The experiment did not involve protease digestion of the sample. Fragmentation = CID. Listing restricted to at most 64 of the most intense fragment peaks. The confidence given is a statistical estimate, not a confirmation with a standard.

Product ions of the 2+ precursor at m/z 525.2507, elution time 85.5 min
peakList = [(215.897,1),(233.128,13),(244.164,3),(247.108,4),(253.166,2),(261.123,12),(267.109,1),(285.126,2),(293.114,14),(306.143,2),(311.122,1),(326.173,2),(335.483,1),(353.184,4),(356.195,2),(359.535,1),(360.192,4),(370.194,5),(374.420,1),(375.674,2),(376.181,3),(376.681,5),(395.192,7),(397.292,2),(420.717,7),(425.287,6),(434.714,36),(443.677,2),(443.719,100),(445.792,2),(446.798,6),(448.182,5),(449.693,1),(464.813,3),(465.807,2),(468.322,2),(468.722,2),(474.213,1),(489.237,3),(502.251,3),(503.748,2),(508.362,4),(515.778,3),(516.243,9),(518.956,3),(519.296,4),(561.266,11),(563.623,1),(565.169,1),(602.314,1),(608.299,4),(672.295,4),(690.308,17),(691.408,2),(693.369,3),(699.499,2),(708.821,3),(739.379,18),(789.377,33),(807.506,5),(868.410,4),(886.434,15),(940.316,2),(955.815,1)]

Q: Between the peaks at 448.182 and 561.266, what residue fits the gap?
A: Subtraction gives 113.084, which matches the residue mass of leucine or isoleucine (L/I) (113.084).

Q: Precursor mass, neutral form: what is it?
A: In daltons, 1048.487, from (m/z − 1.00728) × 2.

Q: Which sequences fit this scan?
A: YPVEIHEY (99%)

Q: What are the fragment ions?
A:
233.128	a2+
261.123	b2+
267.109	int HE
293.114	y2-H2O+
311.122	y2+
326.173	int PVE
360.192	b3+
370.194	b6++
395.192	y6++
434.714	b7++
443.719	y7++
448.182	y3+
489.237	b4+
516.243	prec-H2O++
561.266	y4+
602.314	b5+
672.295	y5-H2O+
690.308	y5+
739.379	b6+
789.377	y6+
868.410	b7+
886.434	y7+